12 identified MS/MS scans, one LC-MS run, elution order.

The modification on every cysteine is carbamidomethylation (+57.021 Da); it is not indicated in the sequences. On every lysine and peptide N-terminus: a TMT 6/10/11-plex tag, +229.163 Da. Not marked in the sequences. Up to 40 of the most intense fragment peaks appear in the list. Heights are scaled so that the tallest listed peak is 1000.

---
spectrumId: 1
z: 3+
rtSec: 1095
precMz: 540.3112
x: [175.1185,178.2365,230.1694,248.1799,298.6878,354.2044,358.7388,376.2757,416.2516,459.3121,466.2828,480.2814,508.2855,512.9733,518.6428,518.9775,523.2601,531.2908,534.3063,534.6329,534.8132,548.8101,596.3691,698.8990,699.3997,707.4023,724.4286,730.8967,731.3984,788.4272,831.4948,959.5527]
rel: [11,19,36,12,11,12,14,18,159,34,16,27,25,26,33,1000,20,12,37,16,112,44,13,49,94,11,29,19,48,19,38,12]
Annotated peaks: 230.17 is tag ion, 358.74 is b2++, 376.28 is y1+, 416.25 is b3++, 459.31 is y2-CH4SO+, 480.28 is b4++, 518.98 is prec-CH4SO+++, 534.31 is prec-H2O+++, 534.63 is prec-NH3+++, 548.81 is b5++, 596.37 is y3-CH4SO+, 724.43 is y4-CH4SO+, 788.43 is y4+, 831.49 is b3+, 959.55 is b4+
Assignment: KEDQHM[+15.9949]K [firm, 99%]
Bond coverage: 5 of 6; Neutral mass: 1617.912 Da; Residues whose order the peaks leave open: K1-E2

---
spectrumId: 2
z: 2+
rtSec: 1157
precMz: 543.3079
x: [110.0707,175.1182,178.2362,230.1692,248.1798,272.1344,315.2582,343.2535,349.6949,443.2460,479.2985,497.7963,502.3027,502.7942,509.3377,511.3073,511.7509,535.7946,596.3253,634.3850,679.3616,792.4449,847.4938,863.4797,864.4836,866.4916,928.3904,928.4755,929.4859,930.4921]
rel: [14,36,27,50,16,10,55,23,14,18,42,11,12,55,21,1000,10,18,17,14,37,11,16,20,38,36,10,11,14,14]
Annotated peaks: 110.07 is imm(H), 175.12 is y1+, 230.17 is tag ion, 272.13 is y2-NH3+, 315.26 is a1+, 343.25 is b1+, 349.69 is b4++, 511.31 is prec-CH4SO++, 596.33 is y5+, 634.39 is b4-CH4SO+, 679.36 is y6-CH4SO+, 847.49 is b6-CH4SO+
Assignment: IM[+15.9949]HAVNR [good, 90%]
Bond coverage: 4 of 6; Source protein: Dipeptidyl peptidase 4 (DPP4, Q9N2I7); Taxon: Felis catus; Neutral mass: 1084.601 Da; Residues whose order the peaks leave open: H3-A4, V5-N6

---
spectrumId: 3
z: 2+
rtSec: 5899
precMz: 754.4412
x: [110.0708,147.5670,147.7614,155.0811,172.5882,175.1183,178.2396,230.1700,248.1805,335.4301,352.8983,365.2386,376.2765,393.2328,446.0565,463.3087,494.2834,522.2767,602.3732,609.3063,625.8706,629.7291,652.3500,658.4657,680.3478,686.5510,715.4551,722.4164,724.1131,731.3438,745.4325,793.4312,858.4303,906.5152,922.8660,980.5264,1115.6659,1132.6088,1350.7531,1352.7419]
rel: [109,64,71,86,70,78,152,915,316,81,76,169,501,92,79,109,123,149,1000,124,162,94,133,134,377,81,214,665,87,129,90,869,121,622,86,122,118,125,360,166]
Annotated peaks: 230.17 is tag ion, 365.24 is a1+, 376.28 is y1+, 393.23 is b1+, 494.28 is a2+, 522.28 is b2+, 602.37 is y3+, 609.31 is b3+, 652.35 is a4+, 680.35 is b4+, 715.46 is y4+, 745.43 is prec-H2O++, 793.43 is b5+, 906.52 is b6+, 1115.67 is y8+, 1132.61 is b8+
Assignment: YESALLPEK [firm, 99%]
Bond coverage: 7 of 8; Source protein: Transmembrane protein 126A (TMEM126A, A0ABI7Z9V1); Taxon: Felis catus; Neutral mass: 1506.868 Da; Residues whose order the peaks leave open: P7-E8

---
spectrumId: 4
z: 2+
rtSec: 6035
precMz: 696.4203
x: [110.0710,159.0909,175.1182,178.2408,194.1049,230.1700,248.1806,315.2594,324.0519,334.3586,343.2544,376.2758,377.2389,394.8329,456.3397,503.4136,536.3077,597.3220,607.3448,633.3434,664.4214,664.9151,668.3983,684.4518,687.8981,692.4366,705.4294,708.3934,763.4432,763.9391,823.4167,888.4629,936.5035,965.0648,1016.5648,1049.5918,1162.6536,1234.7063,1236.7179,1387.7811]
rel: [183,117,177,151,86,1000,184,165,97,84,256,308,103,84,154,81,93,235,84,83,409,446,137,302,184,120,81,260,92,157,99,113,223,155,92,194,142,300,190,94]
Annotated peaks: 230.17 is tag ion, 315.26 is a1+, 343.25 is b1+, 376.28 is y1+, 456.34 is b2+, 536.31 is y2+, 607.34 is y3+, 684.45 is b4+, 708.39 is y4+, 823.42 is y5+, 936.50 is y6+, 1016.56 is b7+, 1049.59 is y7+
Assignment: ILLDTACK [firm, 99%]
Bond coverage: 7 of 7; Source protein: BEACH domain-containing protein (WDR81, A0ABI8AJJ9); Taxon: Felis catus; Neutral mass: 1390.826 Da; Residues whose order the peaks leave open: none

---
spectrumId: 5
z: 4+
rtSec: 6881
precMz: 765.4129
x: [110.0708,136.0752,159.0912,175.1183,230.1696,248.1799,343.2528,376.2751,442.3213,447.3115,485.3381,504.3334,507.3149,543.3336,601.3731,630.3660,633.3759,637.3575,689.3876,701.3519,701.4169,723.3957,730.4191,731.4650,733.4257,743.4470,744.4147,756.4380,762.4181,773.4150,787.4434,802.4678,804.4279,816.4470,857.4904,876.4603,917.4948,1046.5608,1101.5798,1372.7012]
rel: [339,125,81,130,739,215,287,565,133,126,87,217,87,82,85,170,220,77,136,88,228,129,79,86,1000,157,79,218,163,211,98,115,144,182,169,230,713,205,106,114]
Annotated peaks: 110.07 is imm(H), 159.09 is imm(W), 230.17 is tag ion, 376.28 is y1+, 507.31 is y2+, 543.33 is b3+, 630.37 is b4+, 723.40 is y10++, 743.45 is b5+, 773.42 is y4+, 816.45 is y12++, 857.49 is b6+
Assignment: EALSINPTDAWSVHTIAHIHEMK [good, 90%]
Bond coverage: 9 of 22; Source protein: Tetratricopeptide repeat protein 38 (TTC38, A0ABI8A2Z4); Taxon: Felis catus; Neutral mass: 3057.622 Da; Residues whose order the peaks leave open: E1-L3, P7-W11, S12-V13, H14-I19, H20-E21

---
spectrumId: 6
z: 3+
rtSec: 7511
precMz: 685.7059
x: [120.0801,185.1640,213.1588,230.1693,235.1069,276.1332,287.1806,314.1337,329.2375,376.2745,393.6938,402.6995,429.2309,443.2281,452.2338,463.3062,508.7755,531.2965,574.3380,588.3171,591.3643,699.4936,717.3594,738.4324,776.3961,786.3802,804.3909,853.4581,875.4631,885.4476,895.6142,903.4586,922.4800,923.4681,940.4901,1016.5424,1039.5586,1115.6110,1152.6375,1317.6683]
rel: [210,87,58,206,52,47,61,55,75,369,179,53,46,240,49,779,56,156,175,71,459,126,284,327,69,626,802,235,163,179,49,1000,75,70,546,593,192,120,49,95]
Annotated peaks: 120.08 is imm(F), 185.16 is int. VL-CO, 213.16 is int. VL, 230.17 is tag ion, 276.13 is int. FQ, 287.18 is y3-H2O++, 329.24 is b1+, 376.27 is y1+, 429.23 is int. ESVL, 463.31 is y2+, 531.30 is b3+, 574.34 is y3-NH3+, 588.32 is b4+, 591.36 is y3+, 717.36 is b5+, 738.43 is y4+, 776.40 is a6+, 786.38 is b6-H2O+, 804.39 is b6+, 853.46 is y5+, 875.46 is a7+, 885.45 is b7-H2O+, 903.46 is b7+, 922.48 is y6-H2O+, 923.47 is y6-NH3+, 940.49 is y6+, 1016.54 is b8+, 1039.56 is y7+, 1115.61 is b9+, 1152.64 is y8+, 1317.67 is b11+
Assignment: VSDGESVLVSDFQSK [firm, 99%]
Bond coverage: 13 of 14; Source protein: PNPLA domain-containing protein (MMP23B, A0ABI7YDC0); Taxon: Felis catus; Neutral mass: 2054.096 Da; Residues whose order the peaks leave open: S2-D3

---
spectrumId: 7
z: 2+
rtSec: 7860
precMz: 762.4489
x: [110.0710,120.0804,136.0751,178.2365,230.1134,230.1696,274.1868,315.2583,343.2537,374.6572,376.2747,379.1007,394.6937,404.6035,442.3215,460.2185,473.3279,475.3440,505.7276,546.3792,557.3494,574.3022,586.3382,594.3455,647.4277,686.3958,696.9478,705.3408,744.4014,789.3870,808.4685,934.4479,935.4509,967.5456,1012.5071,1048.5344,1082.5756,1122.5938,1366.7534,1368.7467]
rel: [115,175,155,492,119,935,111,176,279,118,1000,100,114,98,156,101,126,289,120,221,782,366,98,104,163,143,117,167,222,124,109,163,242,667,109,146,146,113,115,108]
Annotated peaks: 136.08 is imm(Y), 230.17 is tag ion, 315.26 is a1+, 343.25 is b1+, 376.27 is y1+, 442.32 is b2+, 557.35 is b3+, 594.35 is y3+, 967.55 is y6+, 1082.58 is y7+
Assignment: LVDPLYSMK [firm, 99%]
Bond coverage: 5 of 8; Source protein: Glucosamine-6-phosphate isomerase (GNPDA2, A0ABI7XUD9); Taxon: Felis catus; Neutral mass: 1522.883 Da; Residues whose order the peaks leave open: P4-Y6, S7-M8

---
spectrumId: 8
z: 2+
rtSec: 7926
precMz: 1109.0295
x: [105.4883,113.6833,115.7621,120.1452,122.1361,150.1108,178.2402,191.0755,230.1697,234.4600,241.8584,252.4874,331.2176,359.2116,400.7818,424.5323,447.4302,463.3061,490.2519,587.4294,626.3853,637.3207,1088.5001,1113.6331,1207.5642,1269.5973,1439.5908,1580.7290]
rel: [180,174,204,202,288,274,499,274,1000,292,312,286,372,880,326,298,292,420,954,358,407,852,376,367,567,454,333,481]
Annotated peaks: 230.17 is tag ion, 331.22 is a1+, 359.21 is b1+, 490.25 is b2+, 637.32 is b3+, 1207.56 is y12+, 1269.60 is b9+, 1580.73 is y15+
Assignment: EMFPFEASTPTGISASCR [good, 90%]
Bond coverage: 5 of 17; Source protein: Thymopoietin (TMPO, A0ABI7Z763); Taxon: Felis catus; Neutral mass: 2216.044 Da; Residues whose order the peaks leave open: P4-E6, A7-T9, P10-R18

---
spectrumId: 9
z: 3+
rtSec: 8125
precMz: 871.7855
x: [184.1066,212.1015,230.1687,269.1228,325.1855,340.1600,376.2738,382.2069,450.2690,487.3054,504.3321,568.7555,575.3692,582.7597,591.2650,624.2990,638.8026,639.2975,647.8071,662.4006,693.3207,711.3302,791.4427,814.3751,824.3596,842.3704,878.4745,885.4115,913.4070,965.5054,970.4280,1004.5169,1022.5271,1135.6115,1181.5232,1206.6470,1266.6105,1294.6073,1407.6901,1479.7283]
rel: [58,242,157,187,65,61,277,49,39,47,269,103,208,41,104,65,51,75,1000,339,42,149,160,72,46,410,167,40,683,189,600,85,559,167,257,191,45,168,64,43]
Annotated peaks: 184.11 is int. PN-CO, 212.10 is int. PN, 230.17 is tag ion, 269.12 is int. GPN, 325.19 is int. PNL, 340.16 is int. AGPN, 376.27 is y1+, 382.21 is int. GPNL, 487.31 is y2-NH3+, 504.33 is y2+, 575.37 is y3+, 624.30 is b3+, 662.40 is y4+, 693.32 is b4-H2O+, 711.33 is b4+, 791.44 is y5+, 814.38 is a5+, 824.36 is b5-H2O+, 842.37 is b5+, 878.47 is y6+, 885.41 is a6+, 913.41 is b6+, 965.51 is y7+, 970.43 is b7+, 1004.52 is y8-H2O+, 1022.53 is y8+, 1135.61 is y9+, 1181.52 is b9+, 1206.65 is y10+, 1266.61 is a10+, 1294.61 is b10+, 1407.69 is b11+
Assignment: SFCSMAGPNLIAIGSSESAQK [firm, 99%]
Bond coverage: 17 of 20; Source protein: Dimethylargininase (DDAH1, A0ABI7YPM5); Taxon: Felis catus; Neutral mass: 2612.335 Da; Residues whose order the peaks leave open: S1-C3, P8-N9

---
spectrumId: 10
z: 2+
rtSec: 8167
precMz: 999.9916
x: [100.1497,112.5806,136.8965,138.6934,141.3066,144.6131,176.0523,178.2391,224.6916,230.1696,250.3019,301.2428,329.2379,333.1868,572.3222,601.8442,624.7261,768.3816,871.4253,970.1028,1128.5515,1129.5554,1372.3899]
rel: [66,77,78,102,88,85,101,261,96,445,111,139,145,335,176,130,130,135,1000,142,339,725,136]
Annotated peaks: 230.17 is tag ion, 301.24 is a1+, 329.24 is b1+, 333.19 is y3+, 572.32 is b4+, 871.43 is y8+, 1128.55 is b8+
Assignment: VGGEFFFDPQPTDASR [good, 90%]
Bond coverage: 4 of 15; Source protein: Oxidoreductase NAD-binding domain-containing protein 1 (OXNAD1, A0ABI8A210); Taxon: Felis catus; Neutral mass: 1997.969 Da; Residues whose order the peaks leave open: G2-E4, F5-D8, P9-D13, A14-R16

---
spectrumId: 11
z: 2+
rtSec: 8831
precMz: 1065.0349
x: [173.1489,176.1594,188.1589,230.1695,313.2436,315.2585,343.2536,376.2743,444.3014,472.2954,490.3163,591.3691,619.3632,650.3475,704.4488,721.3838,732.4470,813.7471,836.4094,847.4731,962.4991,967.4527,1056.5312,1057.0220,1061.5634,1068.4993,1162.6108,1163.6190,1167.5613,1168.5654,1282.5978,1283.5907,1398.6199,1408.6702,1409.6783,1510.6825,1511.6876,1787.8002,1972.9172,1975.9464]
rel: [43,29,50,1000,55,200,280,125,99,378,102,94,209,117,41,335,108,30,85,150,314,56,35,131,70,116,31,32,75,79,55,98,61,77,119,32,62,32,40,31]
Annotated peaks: 230.17 is tag ion, 315.26 is a1+, 343.25 is b1+, 376.27 is y1+, 444.30 is a2+, 472.30 is b2+, 490.32 is y2+, 591.37 is a3+, 619.36 is b3+, 650.35 is y3+, 704.45 is a4+, 721.38 is y4+, 732.45 is b4+, 836.41 is y5+, 847.47 is b5+, 962.50 is b6+, 967.45 is y6+, 1061.56 is b7+, 1068.50 is y7+, 1162.61 is b8+, 1163.62 is b8+ M+1, 1167.56 is y8+, 1168.57 is y8+ M+1, 1282.60 is y9+, 1408.67 is b10+, 1409.68 is b10+ M+1
Assignment: IEFLDDVTMDACNK [firm, 99%]
Bond coverage: 13 of 13; Source protein: D-lactate dehydrogenase (cytochrome) (LDHD, A0ABI7W2B1); Taxon: Felis catus; Neutral mass: 2128.055 Da; Residues whose order the peaks leave open: none

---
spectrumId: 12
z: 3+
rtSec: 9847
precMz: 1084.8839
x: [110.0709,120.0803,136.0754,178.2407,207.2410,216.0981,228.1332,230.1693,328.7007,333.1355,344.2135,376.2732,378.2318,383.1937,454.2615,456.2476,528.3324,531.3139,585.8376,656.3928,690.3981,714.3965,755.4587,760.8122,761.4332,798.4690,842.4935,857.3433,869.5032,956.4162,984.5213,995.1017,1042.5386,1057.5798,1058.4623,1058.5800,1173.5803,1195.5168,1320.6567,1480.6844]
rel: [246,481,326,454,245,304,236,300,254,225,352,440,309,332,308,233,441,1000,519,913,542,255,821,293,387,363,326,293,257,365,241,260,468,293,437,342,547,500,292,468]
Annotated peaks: 110.07 is imm(H), 120.08 is imm(F), 136.08 is imm(Y), 230.17 is tag ion, 344.21 is b1+, 456.25 is int. NLLD, 528.33 is b3+, 656.39 is b4+, 755.46 is b5+, 842.49 is b6+, 857.34 is y6+, 956.42 is y7+, 1057.58 is b8+, 1058.58 is b8+ M+1
Assignment: NLAQVSTNLLDFEVTALHTVYEETCR [good, 90%]
Bond coverage: 8 of 25; Source protein: Formimidoyltransferase-cyclodeaminase (FTCD, A0ABI8AES8); Taxon: Felis catus; Neutral mass: 3251.630 Da; Residues whose order the peaks leave open: L2-A3, T7-N8, L9-T19, Y21-R26

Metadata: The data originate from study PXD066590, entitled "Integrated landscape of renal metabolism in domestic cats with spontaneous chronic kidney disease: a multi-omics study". The material is from Felis catus. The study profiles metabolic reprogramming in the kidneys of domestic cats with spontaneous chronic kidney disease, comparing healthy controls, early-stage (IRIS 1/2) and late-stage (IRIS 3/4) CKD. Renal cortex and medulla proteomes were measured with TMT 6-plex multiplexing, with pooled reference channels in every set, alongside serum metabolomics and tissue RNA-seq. Conditions of this sample: material: kidney cortex. Digestion was done with trypsin. Recorded on Orbitrap Fusion Lumos.